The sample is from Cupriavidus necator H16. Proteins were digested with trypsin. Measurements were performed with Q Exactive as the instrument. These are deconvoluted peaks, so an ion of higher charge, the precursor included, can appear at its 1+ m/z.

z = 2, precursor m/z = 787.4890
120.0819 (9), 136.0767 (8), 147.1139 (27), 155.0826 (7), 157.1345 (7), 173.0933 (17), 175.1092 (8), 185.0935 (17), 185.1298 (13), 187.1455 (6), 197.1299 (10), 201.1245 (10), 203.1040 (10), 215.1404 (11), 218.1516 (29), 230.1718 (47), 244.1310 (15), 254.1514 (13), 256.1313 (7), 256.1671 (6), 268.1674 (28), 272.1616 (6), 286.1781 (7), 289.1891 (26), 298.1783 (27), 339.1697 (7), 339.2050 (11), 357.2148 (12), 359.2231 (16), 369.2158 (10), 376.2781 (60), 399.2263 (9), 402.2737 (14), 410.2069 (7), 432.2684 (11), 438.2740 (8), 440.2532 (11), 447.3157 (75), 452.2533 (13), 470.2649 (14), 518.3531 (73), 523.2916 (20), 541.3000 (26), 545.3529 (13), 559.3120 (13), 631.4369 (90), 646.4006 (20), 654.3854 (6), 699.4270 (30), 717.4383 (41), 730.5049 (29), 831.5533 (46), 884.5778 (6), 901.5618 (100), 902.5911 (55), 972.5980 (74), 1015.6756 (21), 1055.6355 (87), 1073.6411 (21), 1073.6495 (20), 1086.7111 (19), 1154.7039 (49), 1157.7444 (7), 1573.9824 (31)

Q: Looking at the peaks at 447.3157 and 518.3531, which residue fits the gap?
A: The step is 71.0374; alanine (A) has residue mass 71.0371 and matches it.

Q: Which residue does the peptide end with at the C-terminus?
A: Lysine, K.

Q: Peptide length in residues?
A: 14 amino acid residues.

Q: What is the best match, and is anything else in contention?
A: {"TTLTAAIATVLAAK[+229.1629]": 0.99}

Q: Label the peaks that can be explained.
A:
- a(2), 175.1092
- b(2)-H2O, 185.0935
- b(2), 203.1040
- cleaved tag, 230.1718
- internal-TAA, 244.1310
- internal-ATV-H2O, 254.1514
- internal-AAI, 256.1671
- internal-LTA-H2O, 268.1674
- internal-ATV, 272.1616
- internal-LTA, 286.1781
- b(3)-H2O, 298.1783
- internal-LTAA, 357.2148
- y(1), 376.2781
- b(4)-H2O, 399.2263
- y(2), 447.3157
- b(5)-H2O, 470.2649
- y(3), 518.3531
- b(6)-H2O, 541.3000
- b(6), 559.3120
- y(4), 631.4369
- b(7)-H2O, 654.3854
- y(5), 730.5049
- y(6), 831.5533
- y(7)-H2O, 884.5778
- y(7), 902.5911
- y(8), 1015.6756
- y(9), 1086.7111
- y(10), 1157.7444
- prec, 1573.9824

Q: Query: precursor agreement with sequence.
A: -1.2 ppm, based on a calculated m/z of 787.4900.

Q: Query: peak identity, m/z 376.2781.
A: Ion y(1) is the peak at m/z 376.2781: the last residue (K), charge 1+.